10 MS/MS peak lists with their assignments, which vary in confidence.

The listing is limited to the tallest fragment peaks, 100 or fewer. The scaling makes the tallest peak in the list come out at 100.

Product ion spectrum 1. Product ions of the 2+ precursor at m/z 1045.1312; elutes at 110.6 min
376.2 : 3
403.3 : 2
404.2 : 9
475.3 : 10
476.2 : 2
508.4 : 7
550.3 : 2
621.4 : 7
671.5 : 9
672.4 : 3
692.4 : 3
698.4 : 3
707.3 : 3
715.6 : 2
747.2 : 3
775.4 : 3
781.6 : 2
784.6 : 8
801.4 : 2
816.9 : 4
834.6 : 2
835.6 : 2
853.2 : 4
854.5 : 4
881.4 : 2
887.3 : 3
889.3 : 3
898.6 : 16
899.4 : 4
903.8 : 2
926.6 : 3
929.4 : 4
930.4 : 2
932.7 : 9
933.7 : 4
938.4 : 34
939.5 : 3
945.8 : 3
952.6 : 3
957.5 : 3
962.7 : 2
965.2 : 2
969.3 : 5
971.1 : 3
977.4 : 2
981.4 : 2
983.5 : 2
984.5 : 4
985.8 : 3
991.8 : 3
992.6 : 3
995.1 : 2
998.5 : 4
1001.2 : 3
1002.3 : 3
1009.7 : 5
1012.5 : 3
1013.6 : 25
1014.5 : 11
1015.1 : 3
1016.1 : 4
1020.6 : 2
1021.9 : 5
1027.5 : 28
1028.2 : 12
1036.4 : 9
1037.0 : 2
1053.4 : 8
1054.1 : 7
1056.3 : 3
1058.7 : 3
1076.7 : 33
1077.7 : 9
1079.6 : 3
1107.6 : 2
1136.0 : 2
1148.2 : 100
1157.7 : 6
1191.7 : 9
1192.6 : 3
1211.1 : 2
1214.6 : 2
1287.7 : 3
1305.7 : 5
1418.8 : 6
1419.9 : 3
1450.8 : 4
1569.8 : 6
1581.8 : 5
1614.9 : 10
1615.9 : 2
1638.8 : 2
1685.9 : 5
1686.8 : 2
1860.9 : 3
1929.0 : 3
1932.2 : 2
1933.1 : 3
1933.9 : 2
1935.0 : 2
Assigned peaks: 508.4 = y2 +GK[TMTpro]; 621.4 = y3 +L; 835.6 = y5 +TI; 932.7 = y6 +P; 1076.7 = y8 +GS; 1191.7 = y9 +N[Deamidated]; 1305.7 = y10 +N; 1418.8 = y11 +I; 1614.9 = y13 +PV; 1685.9 = y14 +A; 404.2 = b1 +[TMTpro]-V; 475.3 = b2 +A; 671.5 = b4 +PV; 784.6 = b5 +I; 898.6 = b6 +N; 1013.6 = b7 +N[Deamidated]; 1157.7 = b9 +GS; 1581.8 = b13; 1058.7 = y8-H2O; 1287.7 = y10-H2O; 1450.8 = b12-H2O; 376.2 = a1; 1036.4 = p-H2O 2+; 476.2 = b2 isotope; 672.4 = b4 isotope; 899.4 = b6 isotope; 933.7 = y6 isotope; 1014.5 = b7 isotope; 1077.7 = y8 isotope; 1192.6 = y9 isotope; 1419.9 = y11 isotope; 1615.9 = y13 isotope; 1686.8 = y14 isotope
Possible identities:
* [TMTpro]-VAPVINN[Deamidated]GSPTILGK[TMTpro] [98%]
Mass error: +1.8 ppm
Matched intensity: 40%
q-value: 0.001
Protein match: Metastasis-associated protein MTA1 (MTA1, Q13330)
Position in protein: 568-582
Taxon: Homo sapiens
Precursor neutral mass: 2088.248 Da
Order taken from the database: P3-V4, G8-S9, T11-I12, G14-K15

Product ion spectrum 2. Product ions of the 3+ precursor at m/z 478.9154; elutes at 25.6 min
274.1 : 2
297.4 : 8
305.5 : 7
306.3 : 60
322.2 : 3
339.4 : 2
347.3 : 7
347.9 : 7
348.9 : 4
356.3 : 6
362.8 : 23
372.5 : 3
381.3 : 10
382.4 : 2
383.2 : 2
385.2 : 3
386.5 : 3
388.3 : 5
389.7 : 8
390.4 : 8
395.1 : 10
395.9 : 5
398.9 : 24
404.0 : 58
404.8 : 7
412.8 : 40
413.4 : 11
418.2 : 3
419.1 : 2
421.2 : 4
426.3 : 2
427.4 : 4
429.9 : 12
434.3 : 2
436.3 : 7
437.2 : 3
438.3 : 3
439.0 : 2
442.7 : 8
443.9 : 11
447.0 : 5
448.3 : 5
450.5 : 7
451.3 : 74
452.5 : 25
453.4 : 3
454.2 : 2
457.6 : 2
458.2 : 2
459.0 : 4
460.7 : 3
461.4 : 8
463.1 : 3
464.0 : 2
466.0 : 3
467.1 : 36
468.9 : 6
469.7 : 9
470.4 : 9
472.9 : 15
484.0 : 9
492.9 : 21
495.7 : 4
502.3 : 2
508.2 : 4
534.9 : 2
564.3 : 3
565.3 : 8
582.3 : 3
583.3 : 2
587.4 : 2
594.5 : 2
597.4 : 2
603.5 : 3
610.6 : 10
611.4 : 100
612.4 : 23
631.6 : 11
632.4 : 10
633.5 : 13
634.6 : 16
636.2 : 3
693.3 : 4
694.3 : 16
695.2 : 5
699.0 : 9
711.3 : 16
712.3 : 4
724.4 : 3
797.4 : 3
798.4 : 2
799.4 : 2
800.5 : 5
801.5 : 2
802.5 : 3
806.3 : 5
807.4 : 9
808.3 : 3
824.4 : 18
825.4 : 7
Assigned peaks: 451.3 = y1 +K[TMTpro]; 611.4 = y2 +C[Carbamidomethyl]; 306.3 = y2 2+; 724.4 = y3 +L; 362.8 = y3 2+; 582.3 = b5; 711.3 = b6 +E; 824.4 = b7 +L; 412.8 = b7 2+; 492.9 = b8 2+ +C[Carbamidomethyl]; 404.0 = b7-H2O 2+; 472.9 = p-H2O 3+; 452.5 = y1 isotope; 612.4 = y2 isotope; 712.3 = b6 isotope; 825.4 = b7 isotope
Possible identities:
* QTHSQELC[Carbamidomethyl]K[TMTpro] [99%]
Mass error: -1.0 ppm
Matched intensity: 50%
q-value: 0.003
Protein match: Kinesin-like protein KIF11 (KIF11, P52732)
Position in protein: 716-724
Taxon: Homo sapiens
Precursor neutral mass: 1433.724 Da
Order taken from the database: Q1-Q5

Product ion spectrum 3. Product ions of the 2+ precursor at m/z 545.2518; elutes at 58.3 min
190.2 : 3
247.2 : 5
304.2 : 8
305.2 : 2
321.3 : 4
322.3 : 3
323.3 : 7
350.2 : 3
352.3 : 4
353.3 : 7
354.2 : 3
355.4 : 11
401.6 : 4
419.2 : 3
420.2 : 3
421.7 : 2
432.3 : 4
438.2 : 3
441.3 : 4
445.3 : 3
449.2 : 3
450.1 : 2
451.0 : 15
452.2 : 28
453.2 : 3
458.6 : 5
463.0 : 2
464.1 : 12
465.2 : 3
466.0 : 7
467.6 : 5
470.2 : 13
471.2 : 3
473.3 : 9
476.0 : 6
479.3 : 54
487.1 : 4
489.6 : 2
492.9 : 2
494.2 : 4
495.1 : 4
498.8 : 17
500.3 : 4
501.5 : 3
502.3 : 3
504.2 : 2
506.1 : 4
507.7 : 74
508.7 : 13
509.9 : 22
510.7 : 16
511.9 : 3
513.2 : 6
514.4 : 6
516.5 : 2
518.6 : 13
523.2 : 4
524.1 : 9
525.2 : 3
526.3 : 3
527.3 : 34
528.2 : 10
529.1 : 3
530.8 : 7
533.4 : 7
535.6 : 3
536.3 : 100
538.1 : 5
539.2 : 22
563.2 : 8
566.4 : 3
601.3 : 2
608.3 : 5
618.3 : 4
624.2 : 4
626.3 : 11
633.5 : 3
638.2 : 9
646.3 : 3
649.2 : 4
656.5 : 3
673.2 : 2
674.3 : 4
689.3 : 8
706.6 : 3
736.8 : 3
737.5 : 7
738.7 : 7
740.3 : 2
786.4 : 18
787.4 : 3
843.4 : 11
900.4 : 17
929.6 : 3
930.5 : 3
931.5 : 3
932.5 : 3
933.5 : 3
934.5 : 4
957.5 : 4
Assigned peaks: 190.2 = y3 +GGG; 247.2 = y4 +G; 304.2 = y5 +G; 464.1 = y6 +C[Carbamidomethyl]; 638.2 = y8 +SS; 452.2 = b1 +[TMTpro]-F; 539.2 = b2 +S; 626.3 = b3 +S; 786.4 = b4 +C[Carbamidomethyl]; 843.4 = b5 +G; 900.4 = b6 +G; 957.5 = b7 +G; 608.3 = b3-H2O; 536.3 = p-H2O 2+; 453.2 = b1 isotope; 465.2 = y6 isotope; 787.4 = b4 isotope
Possible identities:
* [TMTpro]-FSSC[Carbamidomethyl]GGGGG [99%]
Mass error: +0.8 ppm
Matched intensity: 31%
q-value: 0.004
Protein match: Keratin, type II cytoskeletal 1 (KRT1, P04264)
Position in protein: 46-54
Taxon: Homo sapiens
Precursor neutral mass: 1088.489 Da
Termini: one end was not made by the enzyme
Order taken from the database: none

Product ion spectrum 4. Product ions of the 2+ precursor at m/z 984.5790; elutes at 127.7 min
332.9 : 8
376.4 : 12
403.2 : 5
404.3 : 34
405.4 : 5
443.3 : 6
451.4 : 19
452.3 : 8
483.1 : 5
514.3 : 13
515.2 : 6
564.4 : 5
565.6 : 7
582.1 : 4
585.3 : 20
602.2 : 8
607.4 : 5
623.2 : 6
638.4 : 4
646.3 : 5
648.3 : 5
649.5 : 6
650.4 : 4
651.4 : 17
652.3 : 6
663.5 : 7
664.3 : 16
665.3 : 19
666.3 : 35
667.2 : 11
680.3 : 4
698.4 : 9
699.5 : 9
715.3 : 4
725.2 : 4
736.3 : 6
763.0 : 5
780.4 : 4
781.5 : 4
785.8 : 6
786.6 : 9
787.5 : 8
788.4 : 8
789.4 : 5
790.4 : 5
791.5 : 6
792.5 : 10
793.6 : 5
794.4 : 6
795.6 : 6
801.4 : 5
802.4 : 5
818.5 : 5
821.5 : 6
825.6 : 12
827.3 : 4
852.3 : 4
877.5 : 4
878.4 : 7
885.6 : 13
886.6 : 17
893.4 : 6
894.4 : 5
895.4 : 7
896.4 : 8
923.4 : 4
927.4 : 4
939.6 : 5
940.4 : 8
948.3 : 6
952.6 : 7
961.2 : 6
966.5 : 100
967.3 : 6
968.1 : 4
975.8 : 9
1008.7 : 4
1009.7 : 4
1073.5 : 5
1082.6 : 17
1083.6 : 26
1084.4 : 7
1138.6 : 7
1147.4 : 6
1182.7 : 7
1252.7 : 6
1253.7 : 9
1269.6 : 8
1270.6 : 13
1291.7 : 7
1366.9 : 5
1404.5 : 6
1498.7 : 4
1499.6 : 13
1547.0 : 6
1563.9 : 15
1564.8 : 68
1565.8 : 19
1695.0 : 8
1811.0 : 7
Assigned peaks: 801.4 = y7; 1082.6 = y10 +PAI; 1252.7 = y12 +AV; 1563.9 = y15 +PTL; 404.3 = b1 +[TMTpro]-V; 602.2 = b3 +PT; 786.6 = b5 +LA; 885.6 = b6 +V; 1253.7 = b10; 1366.9 = b11 +L; 405.4 = b1 isotope
Possible identities:
* [TMTpro]-VPTLAVPAISLPDDVR picked at isotope +1 [55%]
Precursor neutral mass: 1967.143 Da (M+1 peak)

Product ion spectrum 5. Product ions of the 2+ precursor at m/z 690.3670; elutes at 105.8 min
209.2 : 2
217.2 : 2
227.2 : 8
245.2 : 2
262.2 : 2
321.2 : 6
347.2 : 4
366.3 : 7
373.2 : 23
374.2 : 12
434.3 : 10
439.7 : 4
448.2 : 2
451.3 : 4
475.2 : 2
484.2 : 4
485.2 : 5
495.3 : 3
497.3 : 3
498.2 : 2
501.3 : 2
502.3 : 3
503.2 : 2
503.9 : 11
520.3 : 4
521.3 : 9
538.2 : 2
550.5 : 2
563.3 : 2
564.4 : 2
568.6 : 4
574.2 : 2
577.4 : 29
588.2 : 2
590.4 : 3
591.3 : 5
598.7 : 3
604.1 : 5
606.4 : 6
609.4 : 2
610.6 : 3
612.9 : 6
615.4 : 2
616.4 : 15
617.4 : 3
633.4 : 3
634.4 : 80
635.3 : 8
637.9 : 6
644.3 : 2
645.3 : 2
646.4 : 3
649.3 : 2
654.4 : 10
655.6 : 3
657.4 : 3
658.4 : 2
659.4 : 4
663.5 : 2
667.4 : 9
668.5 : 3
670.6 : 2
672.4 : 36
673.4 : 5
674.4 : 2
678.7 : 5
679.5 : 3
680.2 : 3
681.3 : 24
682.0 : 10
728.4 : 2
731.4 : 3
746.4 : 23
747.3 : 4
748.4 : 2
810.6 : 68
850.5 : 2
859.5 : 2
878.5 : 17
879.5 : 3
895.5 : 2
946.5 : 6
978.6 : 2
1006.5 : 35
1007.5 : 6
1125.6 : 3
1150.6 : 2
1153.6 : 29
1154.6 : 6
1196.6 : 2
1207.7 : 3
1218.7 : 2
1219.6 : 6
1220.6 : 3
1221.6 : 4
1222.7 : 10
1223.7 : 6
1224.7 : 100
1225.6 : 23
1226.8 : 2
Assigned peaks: 227.2 = y2 +AH; 374.2 = y3 +F; 502.3 = y4 +Q; 746.4 = y6 +PF; 859.5 = y7 +L; 946.5 = y8 +S; 434.3 = b1 +[TMTpro]-E; 521.3 = b2 +S; 634.4 = b3 +L; 731.4 = b4 +P; 878.5 = b5 +F; 1006.5 = b6 +Q; 1153.6 = b7 +F; 1224.7 = b8 +A; 209.2 = y2-H2O; 484.2 = y4-H2O; 485.2 = y4-NH3; 616.4 = b3-H2O; 1207.7 = b8-NH3; 606.4 = a3; 850.5 = a5; 978.6 = a6; 1125.6 = a7; 681.3 = p-H2O 2+; 635.3 = b3 isotope; 747.3 = y6 isotope; 879.5 = b5 isotope; 1007.5 = b6 isotope; 1154.6 = b7 isotope; 1225.6 = b8 isotope
Possible identities:
* [TMTpro]-ESLPFQFAH [99%]
Mass error: -0.8 ppm
Matched intensity: 54%
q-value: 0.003
Protein match: 3'-5' RNA helicase YTHDC2 (YTHDC2, Q9H6S0)
Position in protein: 1377-1385
Taxon: Homo sapiens
Precursor neutral mass: 1378.719 Da
Termini: one end was not made by the enzyme
Order taken from the database: none

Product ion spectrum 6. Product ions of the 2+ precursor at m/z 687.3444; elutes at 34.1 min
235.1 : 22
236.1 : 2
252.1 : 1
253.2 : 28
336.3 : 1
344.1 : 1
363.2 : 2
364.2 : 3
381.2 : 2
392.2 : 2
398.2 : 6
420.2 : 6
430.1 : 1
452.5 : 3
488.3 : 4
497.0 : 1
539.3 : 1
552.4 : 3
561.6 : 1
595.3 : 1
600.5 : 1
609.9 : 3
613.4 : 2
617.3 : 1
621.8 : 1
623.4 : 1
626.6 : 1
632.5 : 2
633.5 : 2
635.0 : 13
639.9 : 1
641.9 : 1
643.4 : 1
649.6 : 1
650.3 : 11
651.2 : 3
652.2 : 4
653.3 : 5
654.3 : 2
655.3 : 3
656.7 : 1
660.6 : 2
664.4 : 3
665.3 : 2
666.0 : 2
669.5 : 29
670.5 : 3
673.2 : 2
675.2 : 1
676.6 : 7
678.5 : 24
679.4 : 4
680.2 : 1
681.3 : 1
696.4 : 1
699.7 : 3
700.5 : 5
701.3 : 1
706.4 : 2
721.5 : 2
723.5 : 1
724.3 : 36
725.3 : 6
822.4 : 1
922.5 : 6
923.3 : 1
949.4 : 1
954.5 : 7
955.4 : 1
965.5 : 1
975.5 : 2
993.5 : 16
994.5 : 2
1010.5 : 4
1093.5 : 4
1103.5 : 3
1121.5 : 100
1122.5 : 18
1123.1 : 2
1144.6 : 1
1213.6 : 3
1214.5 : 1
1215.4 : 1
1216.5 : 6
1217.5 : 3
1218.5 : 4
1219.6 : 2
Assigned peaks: 253.2 = y2 +PH; 650.3 = y6; 552.4 = b2 +[TMTpro]-SC[Carbamidomethyl]; 653.3 = b3 +T; 724.3 = b4 +A; 922.5 = b6 +PT; 993.5 = b7 +A; 1121.5 = b8 +Q; 1218.5 = b9 +P; 235.1 = y2-H2O; 363.2 = y3-H2O; 706.4 = b4-H2O; 975.5 = b7-H2O; 1103.5 = b8-H2O; 1093.5 = a8; 678.5 = p-H2O 2+; 651.2 = y6 isotope; 654.3 = b3 isotope; 725.3 = b4 isotope; 923.3 = b6 isotope; 994.5 = b7 isotope; 1122.5 = b8 isotope; 1219.6 = b9 isotope
Possible identities:
* [TMTpro]-SC[Carbamidomethyl]TAPTAQPH [99%]
Mass error: +0.9 ppm
Matched intensity: 63%
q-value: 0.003
Protein match: Retinoic acid-induced protein 1 (RAI1, Q7Z5J4)
Position in protein: 238-247
Taxon: Homo sapiens
Precursor neutral mass: 1372.674 Da
Termini: one end was not made by the enzyme
Order taken from the database: S1-C2, P5-T6

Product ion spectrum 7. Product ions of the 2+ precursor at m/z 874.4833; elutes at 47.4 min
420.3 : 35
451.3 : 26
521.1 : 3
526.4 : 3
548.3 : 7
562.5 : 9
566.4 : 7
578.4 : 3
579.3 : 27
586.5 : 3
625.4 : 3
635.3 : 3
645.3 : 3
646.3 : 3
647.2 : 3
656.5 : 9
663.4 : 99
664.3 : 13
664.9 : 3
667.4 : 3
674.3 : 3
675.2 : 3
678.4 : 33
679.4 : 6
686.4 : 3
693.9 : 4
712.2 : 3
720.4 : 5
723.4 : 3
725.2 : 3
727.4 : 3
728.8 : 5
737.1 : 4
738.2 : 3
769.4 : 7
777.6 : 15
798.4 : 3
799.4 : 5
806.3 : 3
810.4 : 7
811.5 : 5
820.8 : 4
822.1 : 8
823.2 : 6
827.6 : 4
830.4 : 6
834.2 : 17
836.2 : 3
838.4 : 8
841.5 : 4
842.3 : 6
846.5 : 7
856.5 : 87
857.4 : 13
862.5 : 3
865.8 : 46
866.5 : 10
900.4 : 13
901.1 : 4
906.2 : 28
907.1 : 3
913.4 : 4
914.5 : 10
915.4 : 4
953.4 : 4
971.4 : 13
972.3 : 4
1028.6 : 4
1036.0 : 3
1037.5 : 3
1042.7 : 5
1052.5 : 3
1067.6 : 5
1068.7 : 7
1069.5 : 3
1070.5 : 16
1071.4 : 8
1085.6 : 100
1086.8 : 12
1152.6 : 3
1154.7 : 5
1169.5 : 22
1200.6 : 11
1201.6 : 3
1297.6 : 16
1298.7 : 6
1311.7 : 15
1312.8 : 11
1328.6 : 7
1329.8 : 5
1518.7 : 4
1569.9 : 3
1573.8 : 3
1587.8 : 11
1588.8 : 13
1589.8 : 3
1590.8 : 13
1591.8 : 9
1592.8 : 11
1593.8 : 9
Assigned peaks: 451.3 = y1 +K[TMTpro]; 579.3 = y2 +Q; 678.4 = y3 +V; 777.6 = y4 +V; 914.5 = y5 +H; 1028.6 = y6 +N; 1085.6 = y7 +G; 1200.6 = y8 +N[Deamidated]; 420.3 = b1 +[TMTpro]-D; 548.3 = b2 +Q; 663.4 = b3 +N[Deamidated]; 720.4 = b4 +G; 834.2 = b5 +N; 971.4 = b6 +H; 1070.5 = b7 +V; 1169.5 = b8 +V; 1297.6 = b9 +Q; 1067.6 = y7-H2O; 1068.7 = y7-NH3; 1311.7 = y9-NH3; 645.3 = b3-H2O; 953.4 = b6-H2O; 1052.5 = b7-H2O; 1152.6 = b8-NH3; 635.3 = a3; 865.8 = p-H2O 2+; 866.5 = p-NH3 2+; 664.3 = b3 isotope; 679.4 = y3 isotope; 915.4 = y5 isotope; 972.3 = b6 isotope; 1071.4 = b7 isotope; 1086.8 = y7 isotope; 1201.6 = y8 isotope; 1298.7 = b9 isotope; 1312.8 = y9-NH3 isotope
Possible identities:
* [TMTpro]-DQN[Deamidated]GNHVVQK[TMTpro] [99%]
Mass error: +0.6 ppm
Matched intensity: 59%
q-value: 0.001
Precursor neutral mass: 1746.952 Da
Order taken from the database: none

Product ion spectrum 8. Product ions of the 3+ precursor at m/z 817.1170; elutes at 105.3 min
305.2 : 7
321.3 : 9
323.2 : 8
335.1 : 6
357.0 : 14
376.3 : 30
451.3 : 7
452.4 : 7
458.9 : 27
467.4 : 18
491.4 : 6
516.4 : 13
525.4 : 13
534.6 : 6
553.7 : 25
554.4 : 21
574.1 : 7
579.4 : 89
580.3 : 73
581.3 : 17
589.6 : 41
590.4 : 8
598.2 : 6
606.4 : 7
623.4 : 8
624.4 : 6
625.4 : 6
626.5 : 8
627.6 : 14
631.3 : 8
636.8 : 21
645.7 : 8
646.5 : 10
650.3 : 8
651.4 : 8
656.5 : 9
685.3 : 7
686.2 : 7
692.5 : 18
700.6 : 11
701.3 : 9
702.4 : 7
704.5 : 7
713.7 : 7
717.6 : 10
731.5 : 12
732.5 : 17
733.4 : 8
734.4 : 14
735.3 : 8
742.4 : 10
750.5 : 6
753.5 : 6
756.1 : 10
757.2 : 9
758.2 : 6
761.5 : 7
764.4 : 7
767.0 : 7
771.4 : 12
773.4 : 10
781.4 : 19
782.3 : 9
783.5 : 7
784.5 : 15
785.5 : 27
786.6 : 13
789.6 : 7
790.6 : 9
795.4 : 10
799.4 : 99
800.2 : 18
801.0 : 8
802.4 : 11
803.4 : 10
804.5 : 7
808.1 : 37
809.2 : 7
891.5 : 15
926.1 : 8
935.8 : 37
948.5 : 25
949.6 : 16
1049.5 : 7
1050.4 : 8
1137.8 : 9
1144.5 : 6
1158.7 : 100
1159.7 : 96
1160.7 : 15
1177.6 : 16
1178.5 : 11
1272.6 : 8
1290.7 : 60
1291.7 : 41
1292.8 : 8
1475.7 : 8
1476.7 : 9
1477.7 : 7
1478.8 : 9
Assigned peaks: 579.4 = y5; 692.5 = y6 +I; 891.5 = y8 +AQ; 948.5 = y9 +G; 1158.7 = y11 +PL; 700.6 = y14 2+ +GAL; 376.3 = b1 +[TMTpro]-A; 734.4 = b4 +PTC[Carbamidomethyl]; 1049.5 = b7 +SLD; 525.4 = b7 2+; 1177.6 = b9 +GA; 1290.7 = b10 +L; 935.8 = b16 2+; 1137.8 = b20 2+; 636.8 = b10-H2O 2+ or y12 2+; 735.3 = b4 isotope; 949.6 = y9 isotope; 1178.5 = b9 isotope; 1291.7 = b10 isotope
Possible identities:
* [TMTpro]-APTC[Carbamidomethyl]SLDGALPLGAQIPAVHR picked at isotope +1 [99%]
Matched intensity: 33%
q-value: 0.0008
Protein match: FH1/FH2 domain-containing protein 1 (FHOD1, Q9Y613)
Position in protein: 40-60
Taxon: Homo sapiens
Precursor neutral mass: 2448.329 Da (M+1 peak)
Order taken from the database: P2-C4, S5-D7, G8-A9, P11-L12, A14-Q15, P17-H20

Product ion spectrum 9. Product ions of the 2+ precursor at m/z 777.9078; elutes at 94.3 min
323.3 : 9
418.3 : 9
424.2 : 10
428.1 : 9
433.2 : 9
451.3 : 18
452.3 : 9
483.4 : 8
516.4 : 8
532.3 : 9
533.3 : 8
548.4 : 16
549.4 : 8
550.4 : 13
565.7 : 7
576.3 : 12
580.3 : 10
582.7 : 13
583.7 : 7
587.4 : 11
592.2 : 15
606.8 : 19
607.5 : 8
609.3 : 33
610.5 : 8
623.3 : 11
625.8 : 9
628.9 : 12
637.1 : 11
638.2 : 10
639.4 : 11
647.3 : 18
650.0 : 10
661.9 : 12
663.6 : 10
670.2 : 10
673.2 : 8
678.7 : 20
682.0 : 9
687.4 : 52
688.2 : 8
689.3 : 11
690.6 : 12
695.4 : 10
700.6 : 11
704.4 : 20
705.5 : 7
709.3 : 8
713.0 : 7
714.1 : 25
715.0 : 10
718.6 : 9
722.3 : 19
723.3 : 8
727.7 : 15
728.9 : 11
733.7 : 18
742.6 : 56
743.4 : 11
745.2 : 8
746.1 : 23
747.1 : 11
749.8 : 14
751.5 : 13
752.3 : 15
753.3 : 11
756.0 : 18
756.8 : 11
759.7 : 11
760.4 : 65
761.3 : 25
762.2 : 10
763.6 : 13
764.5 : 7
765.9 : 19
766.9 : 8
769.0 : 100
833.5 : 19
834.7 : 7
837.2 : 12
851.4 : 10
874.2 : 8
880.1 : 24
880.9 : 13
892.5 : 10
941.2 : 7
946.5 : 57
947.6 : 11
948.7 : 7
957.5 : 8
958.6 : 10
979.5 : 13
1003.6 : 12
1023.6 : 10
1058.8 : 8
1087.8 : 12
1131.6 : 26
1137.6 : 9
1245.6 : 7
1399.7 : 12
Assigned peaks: 424.2 = y3 +NQY; 609.3 = y5 +GQ; 722.3 = y6 +L; 851.4 = y7 +E; 979.5 = y8 +Q; 576.3 = b3 +[TMTpro]-GTI; 704.4 = b4 +Q; 833.5 = b5 +E; 946.5 = b6 +L; 1003.6 = b7 +G; 1131.6 = b8 +Q; 1245.6 = b9 +N; 687.4 = b4-NH3; 548.4 = a3; 769.0 = p-H2O 2+; 610.5 = y5 isotope; 705.5 = b4 isotope; 723.3 = y6 isotope; 834.7 = b5 isotope; 947.6 = b6 isotope
Possible identities:
* [TMTpro]-GTIQELGQNQY [99%]
Mass error: +0.0 ppm
Matched intensity: 31%
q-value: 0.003
Protein match: DNA topoisomerase 2-beta (TOP2B, Q02880)
Position in protein: 918-928
Taxon: Homo sapiens
Precursor neutral mass: 1553.801 Da
Termini: one end was not made by the enzyme
Order taken from the database: G1-I3, Q10-Y11

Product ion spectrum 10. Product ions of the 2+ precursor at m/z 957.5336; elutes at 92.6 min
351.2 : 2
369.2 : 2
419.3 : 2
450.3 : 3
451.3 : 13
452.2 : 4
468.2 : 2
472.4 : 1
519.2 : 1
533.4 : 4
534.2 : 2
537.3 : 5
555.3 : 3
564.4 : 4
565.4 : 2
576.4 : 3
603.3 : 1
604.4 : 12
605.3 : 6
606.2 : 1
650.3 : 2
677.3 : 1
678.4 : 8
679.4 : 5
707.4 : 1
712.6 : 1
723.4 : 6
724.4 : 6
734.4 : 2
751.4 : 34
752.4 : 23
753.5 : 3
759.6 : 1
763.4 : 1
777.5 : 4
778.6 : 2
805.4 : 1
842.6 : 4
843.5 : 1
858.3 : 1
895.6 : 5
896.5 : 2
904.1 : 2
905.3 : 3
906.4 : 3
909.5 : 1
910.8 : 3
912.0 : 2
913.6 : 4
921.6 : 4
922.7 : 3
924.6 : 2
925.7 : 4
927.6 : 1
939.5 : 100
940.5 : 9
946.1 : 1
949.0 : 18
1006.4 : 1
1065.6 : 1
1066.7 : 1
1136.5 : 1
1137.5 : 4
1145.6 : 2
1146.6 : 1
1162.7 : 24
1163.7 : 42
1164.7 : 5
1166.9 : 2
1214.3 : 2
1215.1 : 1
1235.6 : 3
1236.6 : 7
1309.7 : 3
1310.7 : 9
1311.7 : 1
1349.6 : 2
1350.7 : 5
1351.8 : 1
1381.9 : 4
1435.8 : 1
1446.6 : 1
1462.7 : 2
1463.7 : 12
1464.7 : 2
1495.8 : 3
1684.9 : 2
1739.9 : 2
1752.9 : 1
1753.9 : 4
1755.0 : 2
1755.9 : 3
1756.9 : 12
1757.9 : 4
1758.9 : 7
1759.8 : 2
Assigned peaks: 451.3 = y1 +K[TMTpro]; 564.4 = y2 +I; 678.4 = y3 +N; 777.5 = y4 +V; 1163.7 = y7 +PC[Carbamidomethyl]Q[Deamidated]; 1310.7 = y8 +F; 1381.9 = y9 +A; 1495.8 = y10 +N; 419.3 = b1 +[TMTpro]-N; 533.4 = b2 +N; 604.4 = b3 +A; 751.4 = b4 +F; 1137.5 = b7 +PC[Carbamidomethyl]Q[Deamidated]; 1236.6 = b8 +V; 1350.7 = b9 +N; 1463.7 = b10 +I; 576.4 = a3; 723.4 = a4; 452.2 = y1 isotope; 534.2 = b2 isotope; 605.3 = b3 isotope; 679.4 = y3 isotope; 778.6 = y4 isotope; 1164.7 = y7 isotope; 1311.7 = y8 isotope; 1351.8 = b9 isotope; 1464.7 = b10 isotope
Possible identities:
* [TMTpro]-NNAFPC[Carbamidomethyl]Q[Deamidated]VNIK[TMTpro] [60%]
* [TMTpro]-NNAFPC[Carbamidomethyl]QVNIK[TMTpro] picked at isotope +1 [15%]
* [TMTpro]-NNAFPC[Carbamidomethyl]QVN[Deamidated]IK[TMTpro] [10%]
The 1 Da shift has two readings: isotope or deamidation.
Protein match: Anillin (ANLN, Q9NQW6)
Position in protein: 707-717
Taxon: Homo sapiens
Precursor neutral mass: 1913.053 Da

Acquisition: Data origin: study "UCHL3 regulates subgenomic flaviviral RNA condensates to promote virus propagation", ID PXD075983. Sampled organism(s): Homo sapiens. Conditions of this sample: strain: HEK293; material: streptavidin pulldown of cell lysate; extract: biotinylated proteins (BASU proximity labelling, streptavidin enrichment); mixed conditions: ZIKV sfRNA-BoxB or control RNA motif, Zika virus or mock infection. The proteins underwent trypsin digestion. Acquired on Q Exactive HF with CID. Expect fragment mass errors of up to 0.5 m/z.